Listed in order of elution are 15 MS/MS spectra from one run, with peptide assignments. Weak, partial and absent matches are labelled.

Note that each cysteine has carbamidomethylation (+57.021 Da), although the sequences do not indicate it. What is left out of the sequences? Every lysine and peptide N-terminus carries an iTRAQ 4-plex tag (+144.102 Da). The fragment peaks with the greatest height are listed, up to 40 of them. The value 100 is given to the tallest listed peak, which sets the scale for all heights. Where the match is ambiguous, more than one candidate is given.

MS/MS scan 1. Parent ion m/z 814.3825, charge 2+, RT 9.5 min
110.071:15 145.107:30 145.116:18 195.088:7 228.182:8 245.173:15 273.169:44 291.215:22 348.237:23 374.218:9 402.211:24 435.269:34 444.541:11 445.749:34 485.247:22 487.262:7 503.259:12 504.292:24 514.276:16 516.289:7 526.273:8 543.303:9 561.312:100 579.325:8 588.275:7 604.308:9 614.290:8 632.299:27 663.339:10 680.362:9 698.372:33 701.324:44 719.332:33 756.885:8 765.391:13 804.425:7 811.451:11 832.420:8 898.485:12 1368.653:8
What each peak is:
y1 +K	291.215
y2 +G	348.237
y3 +S	435.269
b1 +Q	273.169
b2 +E	402.211
b3 +T	503.259
b4 +E	632.299
b5 +S	719.332
b6 +L	832.420
b7++ +H	485.247
y4-H3PO4	504.292
y5-H3PO4	561.312
y6-H3PO4	698.372
y7-H3PO4	811.451
y8-H3PO4	898.485
b4-H2O	614.290
b5-H2O	701.324
a1	245.173
a2	374.218
a4	604.308
a6	804.425
precursor-H3PO4++	765.391
int HG	195.088
immonium H	110.071
tag ion	145.107
Proposed sequence: QETESLHGS[Phospho]SGK
Match confidence: 95%
Error: +0.6 ppm
Backbone bonds with an ion: 10 of 11

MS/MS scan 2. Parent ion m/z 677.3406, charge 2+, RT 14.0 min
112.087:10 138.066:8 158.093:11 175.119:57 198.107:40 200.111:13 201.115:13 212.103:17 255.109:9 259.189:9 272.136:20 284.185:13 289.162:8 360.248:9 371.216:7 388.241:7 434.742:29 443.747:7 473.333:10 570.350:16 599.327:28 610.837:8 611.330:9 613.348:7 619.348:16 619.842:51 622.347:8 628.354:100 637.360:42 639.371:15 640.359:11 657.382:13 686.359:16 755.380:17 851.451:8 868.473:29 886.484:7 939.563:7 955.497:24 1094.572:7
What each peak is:
y1 +R	175.119
y2 +N	289.162
y3 +V	388.241
y5 +PN	599.327
y6 +S	686.359
y8 +IS	886.484
y8++	443.747
b5	755.380
y1-NH3	158.093
y2-NH3	272.136
y3-NH3	371.216
y9-H3PO4	955.497
b4-H3PO4	570.350
b5-H3PO4	657.382
b7-H3PO4	868.473
b7-H3PO4++	434.742
precursor-H3PO4++	628.354
int PN	212.103
immonium R-NH3	112.087
Proposed sequence: RS[Phospho]ISSPNVNR
Match confidence: 65%
Competing matches: RSIS[Phospho]SPNVNR (25%)
The doubt is over which residue is modified.

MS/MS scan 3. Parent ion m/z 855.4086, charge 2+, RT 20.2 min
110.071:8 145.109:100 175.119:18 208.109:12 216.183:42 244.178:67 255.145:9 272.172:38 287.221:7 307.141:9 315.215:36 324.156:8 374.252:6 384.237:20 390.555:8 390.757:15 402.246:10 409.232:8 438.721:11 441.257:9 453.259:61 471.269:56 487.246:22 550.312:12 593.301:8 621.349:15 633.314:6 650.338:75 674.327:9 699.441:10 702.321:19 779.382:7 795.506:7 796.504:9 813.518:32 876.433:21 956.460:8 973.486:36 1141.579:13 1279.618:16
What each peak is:
y1 +R	175.119
y2 +P	272.172
y3 +H	409.232
y6 +GPS	650.338
y7 +E	779.382
y8 +P	876.433
y8++	438.721
y9 +P	973.486
y9++	487.246
y11 +PA	1141.579
b1 +V	244.178
b2 +A	315.215
b3 +S	402.246
y2-NH3	255.145
y6-NH3	633.314
y9-NH3	956.460
b3-H2O	384.237
b4-H3PO4	471.269
a1	216.183
a2	287.221
a3	374.252
int PPE	324.156
immonium H	110.071
tag ion	145.109
Proposed sequence: VASS[Phospho]PAPPEGPSHPR
Match confidence: 90%
Competing matches: VAS[Phospho]SPAPPEGPSHPR (5%)
The doubt is over which residue is modified.
Error: -1.7 ppm
Backbone bonds with an ion: 11 of 14

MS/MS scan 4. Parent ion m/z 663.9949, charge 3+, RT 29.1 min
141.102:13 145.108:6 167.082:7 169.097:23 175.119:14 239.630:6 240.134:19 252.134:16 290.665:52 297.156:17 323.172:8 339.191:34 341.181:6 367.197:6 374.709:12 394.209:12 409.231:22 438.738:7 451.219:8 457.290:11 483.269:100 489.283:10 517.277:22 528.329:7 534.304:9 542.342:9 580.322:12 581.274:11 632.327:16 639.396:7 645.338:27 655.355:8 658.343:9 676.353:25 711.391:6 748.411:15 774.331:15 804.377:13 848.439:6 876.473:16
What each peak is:
y1 +R	175.119
y3 +PH	409.231
y6 +PTS[Phospho]	774.331
b4	483.269
b5 +P	580.322
b7 +PA	748.411
b8 +Q	876.473
y4-H3PO4++	239.630
y6-H3PO4	676.353
y8-H3PO4	848.439
int PAA	240.134
int PPG	252.134
int PAQ	297.156
int GPPA	323.172
int PAAT	341.181
int PPAQ	394.209
int PPGPPA	517.277
tag ion	145.108
Proposed sequence: SPPGPPAQPAATPTS[Phospho]PHR
Match confidence: 95%
Error: +1.9 ppm
Backbone bonds with an ion: 7 of 17

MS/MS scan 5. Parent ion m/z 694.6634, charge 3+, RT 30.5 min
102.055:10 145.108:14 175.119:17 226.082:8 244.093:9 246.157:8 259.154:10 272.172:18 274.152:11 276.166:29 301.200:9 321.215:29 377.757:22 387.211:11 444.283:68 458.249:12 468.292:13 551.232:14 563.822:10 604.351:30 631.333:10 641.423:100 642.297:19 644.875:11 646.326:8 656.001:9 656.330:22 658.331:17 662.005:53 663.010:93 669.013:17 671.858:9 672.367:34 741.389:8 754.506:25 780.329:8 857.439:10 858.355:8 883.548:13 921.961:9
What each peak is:
y1 +R	175.119
y2 +P	272.172
y4 +PK	641.423
y4++	321.215
y5 +L	754.506
y5++	377.757
y6 +E	883.548
y8++ +NE	563.822
y10++ +SE	671.858
b1 +N	259.154
b2 +Q	387.211
b3 +A	458.249
b5-H3PO4	642.297
precursor-H3PO4+++	662.005
int EN-H2O	226.082
int EN	244.093
immonium E	102.055
tag ion	145.108
Proposed sequence: NQAS[Phospho]DSENEELPKPR
Match confidence: 95%
Error: +0.7 ppm
Backbone bonds with an ion: 10 of 14

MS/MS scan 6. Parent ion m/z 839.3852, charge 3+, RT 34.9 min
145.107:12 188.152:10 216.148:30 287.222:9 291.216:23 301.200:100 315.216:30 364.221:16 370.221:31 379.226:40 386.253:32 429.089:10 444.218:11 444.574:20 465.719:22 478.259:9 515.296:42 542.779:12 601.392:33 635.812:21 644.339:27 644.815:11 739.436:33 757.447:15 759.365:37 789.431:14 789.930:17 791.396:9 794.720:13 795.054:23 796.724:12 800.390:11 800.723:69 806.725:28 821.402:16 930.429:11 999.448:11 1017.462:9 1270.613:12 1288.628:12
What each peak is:
y1 +K	291.216
y4 +PGR	601.392
y4++	301.200
b1 +A	216.148
b2 +V	315.216
b3 +A	386.253
b4 +E	515.296
b5 +E	644.339
b6 +D	759.365
b8 +NG	930.429
b9 +S	1017.462
y6-H3PO4	757.447
y6-H3PO4++	379.226
y11-H3PO4	1288.628
y11-H3PO4++	644.815
b9-H2O	999.448
a1	188.152
a2	287.222
precursor-H3PO4+++	806.725
tag ion	145.107
Proposed sequence: AVAEEDNGSIGEETDSS[Phospho]PGRK
Match confidence: 90%
Competing matches: AVAEEDNGSIGEETDS[Phospho]SPGRK (5%)
The doubt is over which residue is modified.
Error: +0.7 ppm
Backbone bonds with an ion: 10 of 20

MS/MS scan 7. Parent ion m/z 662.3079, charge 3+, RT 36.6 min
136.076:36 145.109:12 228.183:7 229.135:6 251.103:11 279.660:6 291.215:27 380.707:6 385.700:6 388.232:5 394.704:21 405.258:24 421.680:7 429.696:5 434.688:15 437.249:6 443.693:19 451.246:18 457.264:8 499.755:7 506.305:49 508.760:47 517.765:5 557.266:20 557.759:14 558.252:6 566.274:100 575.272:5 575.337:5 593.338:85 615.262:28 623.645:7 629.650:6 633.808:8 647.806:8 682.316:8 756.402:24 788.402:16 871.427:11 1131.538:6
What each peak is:
y1 +K	291.215
y2 +N	405.258
y3 +T	506.305
y4 +S	593.338
y5 +Y	756.402
y6 +D	871.427
b6++	443.693
b9++ +LDD	615.262
y2-NH3	388.232
b3-H3PO4	457.264
b3-H3PO4++	229.135
b4-H3PO4++	279.660
b6-H3PO4	788.402
b6-H3PO4++	394.704
b6-H2O++	434.688
b7-H3PO4++	451.246
b8-H3PO4++	508.760
b9-H3PO4	1131.538
b9-H3PO4++	566.274
b10-H3PO4++	647.806
precursor-H3PO4+++	629.650
int YS	251.103
immonium Y	136.076
tag ion	145.109
Proposed sequence: S[Phospho]RSTTELDDYSTNK
Match confidence: 75%
Competing matches: SRS[Phospho]TTELDDYSTNK (20%)
The doubt is over which residue is modified.

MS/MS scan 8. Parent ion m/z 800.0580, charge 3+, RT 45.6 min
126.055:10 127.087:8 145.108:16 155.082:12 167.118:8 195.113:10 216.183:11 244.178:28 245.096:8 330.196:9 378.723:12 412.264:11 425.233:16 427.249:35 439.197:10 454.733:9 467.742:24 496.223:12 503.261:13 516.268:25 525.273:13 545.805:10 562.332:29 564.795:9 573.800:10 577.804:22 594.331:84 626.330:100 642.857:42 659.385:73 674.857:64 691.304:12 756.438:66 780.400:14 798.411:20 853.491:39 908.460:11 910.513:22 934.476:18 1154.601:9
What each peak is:
y4	562.332
y5 +P	659.385
y5++	330.196
y6 +P	756.438
y6++	378.723
y7 +P	853.491
y7++	427.249
y8 +G	910.513
y10 +PM[Oxidation]	1154.601
y10++	577.804
y11++ +P	626.330
y12++ +P	674.857
b1 +V	244.178
b3 +PA	412.264
y10-CH4SO++	545.805
y11-CH4SO++	594.331
y12-CH4SO++	642.857
b7-H3PO4	798.411
a1	216.183
int PG-CO	127.087
int PG	155.082
int PP-CO	167.118
int PP	195.113
int PM[Oxidation]	245.096
int PPPM[Oxidation]	439.197
int PPPM[Oxidation]G	496.223
tag ion	145.108
Proposed sequence: VPAS[Phospho]ETSPGPPPM[Oxidation]GPPPPSSK
Match confidence: 35%
Competing matches: VPASETS[Phospho]PGPPPM[Oxidation]GPPPPSSK (35%); VPASET[Phospho]SPGPPPM[Oxidation]GPPPPSSK (25%)
The doubt is over which residue is modified.

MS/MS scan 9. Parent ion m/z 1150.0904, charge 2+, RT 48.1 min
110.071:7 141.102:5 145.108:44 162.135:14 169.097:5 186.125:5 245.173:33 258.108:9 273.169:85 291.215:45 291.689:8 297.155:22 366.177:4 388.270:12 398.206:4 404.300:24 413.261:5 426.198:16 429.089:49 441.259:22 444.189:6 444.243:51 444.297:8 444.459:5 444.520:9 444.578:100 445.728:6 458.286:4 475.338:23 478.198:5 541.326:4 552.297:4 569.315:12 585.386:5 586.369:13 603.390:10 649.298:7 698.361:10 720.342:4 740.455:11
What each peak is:
y1 +K	291.215
y2 +L	404.300
y3 +A	475.338
y4 +Q	603.390
y5 +H	740.455
b1 +Q	273.169
b3 +PA	441.259
b4 +Q	569.315
b5 +E	698.361
y4-H2O	585.386
y4-NH3	586.369
b4-NH3	552.297
a1	245.173
a3	413.261
a4	541.326
int PA-CO	141.102
int PA	169.097
int QE	258.108
int PAQ	297.155
int PAQE	426.198
immonium H	110.071
tag ion	145.108
Proposed sequence: QPAQELS[Phospho]PTPGGTAHQALK
Match confidence: 50%
Competing matches: QPAQELSPTPGGT[Phospho]AHQALK (25%); QPAQELSPT[Phospho]PGGTAHQALK (25%)
The doubt is over which residue is modified.

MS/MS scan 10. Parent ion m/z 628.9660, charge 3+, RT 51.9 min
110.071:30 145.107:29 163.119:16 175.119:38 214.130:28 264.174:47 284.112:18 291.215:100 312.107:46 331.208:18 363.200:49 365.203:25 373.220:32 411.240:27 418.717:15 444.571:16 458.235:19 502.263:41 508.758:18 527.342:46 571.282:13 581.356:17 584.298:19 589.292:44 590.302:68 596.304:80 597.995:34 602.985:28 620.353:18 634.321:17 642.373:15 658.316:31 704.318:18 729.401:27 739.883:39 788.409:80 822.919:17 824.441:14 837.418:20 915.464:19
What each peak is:
y1 +K	291.215
y3 +HV	527.342
y3++	264.174
y4 +D	642.373
y5 +S	729.401
y5++	365.203
y7 +GE	915.464
y7++	458.235
y8++ +T	508.758
b2 +ID	373.220
b3 +E	502.263
b4 +S	589.292
b4-H2O	571.282
b5-H3PO4	658.316
precursor-H3PO4+++	596.304
immonium H	110.071
tag ion	145.107
Proposed sequence: IDESS[Phospho]LTGESDHVK
Match confidence: 65%
Competing matches: IDES[Phospho]SLTGESDHVK (20%); IDESSLT[Phospho]GESDHVK (10%)
The doubt is over which residue is modified.

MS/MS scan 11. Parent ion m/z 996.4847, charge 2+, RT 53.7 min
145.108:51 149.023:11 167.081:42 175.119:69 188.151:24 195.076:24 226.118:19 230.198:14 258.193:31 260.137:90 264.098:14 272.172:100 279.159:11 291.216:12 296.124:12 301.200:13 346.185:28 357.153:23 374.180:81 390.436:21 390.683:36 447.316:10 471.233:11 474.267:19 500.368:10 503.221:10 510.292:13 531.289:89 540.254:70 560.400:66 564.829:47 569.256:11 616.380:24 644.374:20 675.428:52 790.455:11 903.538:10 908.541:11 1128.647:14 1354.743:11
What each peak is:
y1 +R	175.119
y2 +K	447.316
y3 +I	560.400
y4 +D	675.428
y5 +D	790.455
y6 +L	903.538
y8 +PQ	1128.647
y8++	564.829
y10 +PE	1354.743
b1 +D	260.137
b2 +N	374.180
b3 +P	471.233
b2-NH3	357.153
b4-H3PO4	540.254
a2	346.185
int PQ	226.118
int PQLDD	569.256
tag ion	145.108
Proposed sequence: DNPS[Phospho]PEPQLDDIKR
Match confidence: 99%
Error: -2.8 ppm
Backbone bonds with an ion: 11 of 13

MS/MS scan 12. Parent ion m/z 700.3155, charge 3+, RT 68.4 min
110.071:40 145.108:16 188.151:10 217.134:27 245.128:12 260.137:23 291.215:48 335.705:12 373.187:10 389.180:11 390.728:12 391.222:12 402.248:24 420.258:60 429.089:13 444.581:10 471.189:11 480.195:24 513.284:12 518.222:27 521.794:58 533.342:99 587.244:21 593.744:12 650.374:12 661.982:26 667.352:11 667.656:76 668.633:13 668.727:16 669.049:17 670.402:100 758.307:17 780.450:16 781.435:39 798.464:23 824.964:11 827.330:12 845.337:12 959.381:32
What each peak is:
y1 +K	291.215
y2 +E	420.258
y3 +L	533.342
y4 +H	670.402
y4++	335.705
y5 +Q	798.464
y7++ +PF	521.794
b1 +D	260.137
b2 +E	389.180
b3 +E	518.222
y2-H2O	402.248
y5-H2O	780.450
y5-NH3	781.435
y5-H2O++	390.728
y5-NH3++	391.222
y7-NH3++	513.284
b4-H3PO4	587.244
b7-H3PO4	758.307
b8-H3PO4	845.337
b9-H3PO4	959.381
precursor-H3PO4+++	667.656
int PF-CO	217.134
int PF	245.128
int PFQ	373.187
immonium H	110.071
tag ion	145.108
Proposed sequence: DEES[Phospho]GGGSNPFQHLEK
Match confidence: 90%
Competing matches: DEESGGGS[Phospho]NPFQHLEK (5%)
The doubt is over which residue is modified.
Error: -0.1 ppm
Backbone bonds with an ion: 9 of 15

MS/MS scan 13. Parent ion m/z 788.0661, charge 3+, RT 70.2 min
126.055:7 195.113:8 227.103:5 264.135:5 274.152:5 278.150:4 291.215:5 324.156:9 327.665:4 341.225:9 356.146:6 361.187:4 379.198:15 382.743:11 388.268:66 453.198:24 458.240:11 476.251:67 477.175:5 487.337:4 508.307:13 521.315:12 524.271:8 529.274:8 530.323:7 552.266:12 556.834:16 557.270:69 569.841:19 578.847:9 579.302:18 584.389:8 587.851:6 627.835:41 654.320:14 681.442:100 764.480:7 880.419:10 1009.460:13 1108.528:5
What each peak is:
y1 +K	291.215
y2 +P	388.268
y3 +V	487.337
y4 +P	584.389
y5 +P	681.442
y5++	341.225
y10++	627.835
b1 +E	274.152
b4 +GPE	557.270
b5 +P	654.320
b7 +PE	880.419
b8 +E	1009.460
b9 +V	1108.528
y6-H3PO4	764.480
y6-H3PO4++	382.743
y9-H3PO4++	530.323
y10-H3PO4++	578.847
a4	529.274
int PP	195.113
int PE	227.103
int PEP	324.156
int PEE	356.146
int EPPE	453.198
int PPTT[Phospho]	477.175
int PPEEV	552.266
Proposed sequence: EGPEPPEEVPPPTT[Phospho]PPVPK
Match confidence: 95%
Error: +0.7 ppm
Backbone bonds with an ion: 11 of 18

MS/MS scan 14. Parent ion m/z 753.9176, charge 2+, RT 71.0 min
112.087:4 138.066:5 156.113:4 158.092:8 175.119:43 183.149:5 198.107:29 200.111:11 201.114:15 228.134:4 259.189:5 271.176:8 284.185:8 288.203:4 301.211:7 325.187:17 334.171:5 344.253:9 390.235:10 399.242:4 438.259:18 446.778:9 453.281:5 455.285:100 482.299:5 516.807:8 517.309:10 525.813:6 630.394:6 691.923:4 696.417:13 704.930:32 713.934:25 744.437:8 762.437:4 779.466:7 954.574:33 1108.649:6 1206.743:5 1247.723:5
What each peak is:
y1 +R	175.119
y2 +I	288.203
y5 +ASA	517.309
y6 +L	630.394
y7 +N	744.437
y9 +PI	954.574
b1 +R	301.211
y1-NH3	158.092
y2-NH3	271.176
y11-H3PO4	1108.649
b3-H3PO4	455.285
b6-H3PO4	779.466
b6-H3PO4++	390.235
b7-H3PO4++	446.778
b8-H3PO4++	482.299
b9-H3PO4++	525.813
a2	344.253
precursor-H3PO4++	704.930
int IN	228.134
int PIN	325.187
immonium R-NH3	112.087
Proposed sequence: RAT[Phospho]PINLASAIR
Match confidence: 99%
Error: +0.4 ppm
Backbone bonds with an ion: 7 of 11

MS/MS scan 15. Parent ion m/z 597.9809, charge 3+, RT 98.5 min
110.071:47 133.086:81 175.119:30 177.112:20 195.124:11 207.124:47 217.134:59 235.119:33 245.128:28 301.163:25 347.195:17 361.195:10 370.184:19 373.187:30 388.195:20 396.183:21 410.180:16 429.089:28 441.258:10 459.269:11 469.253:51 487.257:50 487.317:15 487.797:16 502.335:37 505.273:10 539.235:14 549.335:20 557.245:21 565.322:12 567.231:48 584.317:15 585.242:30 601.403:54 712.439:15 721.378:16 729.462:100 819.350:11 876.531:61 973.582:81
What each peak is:
y1 +R	175.119
y4 +TLL	502.335
y5 +V	601.403
y6 +Q	729.462
y7 +F	876.531
y8 +P	973.582
b4	585.242
b6 +PH	819.350
b6++	410.180
y6-NH3	712.439
b2-H3PO4	301.163
b3-H3PO4	388.195
b4-H2O	567.231
b5-H3PO4	584.317
b6-H3PO4	721.378
b6-H3PO4++	361.195
a4	557.245
precursor-H3PO4+++	565.322
int PH-CO	207.124
int PF-CO	217.134
int PH	235.119
int PF	245.128
int PFQ	373.187
immonium H	110.071
Proposed sequence: S[Phospho]SSVPHPFQVTLLR
Match confidence: 50%
Competing matches: SS[Phospho]SVPHPFQVTLLR (40%); SSS[Phospho]VPHPFQVTLLR (10%)
The doubt is over which residue is modified.

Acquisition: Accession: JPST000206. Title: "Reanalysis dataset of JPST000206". Species of origin: Homo sapiens. Quantitative phosphoproteomics comparing a metastatic clone of the colorectal cancer cell line HCT116 with its non-metastatic parent clone. IMAC phosphopeptide enrichment, iTRAQ labelling (metastatic 116/117, parent 114/115), SCX fractionation, reversed-phase LC-MS/MS on LTQ Orbitrap Velos with HCD or CID fragmentation. Sample details: strain: HCT116; material: cells; extract: IMAC phosphopeptide enrichment; itraq mix: metastatic clone (116, 117) and non-metastatic parent clone (114, 115). Proteins were proteolysed with trypsin. These spectra were measured on LTQ Orbitrap Velos.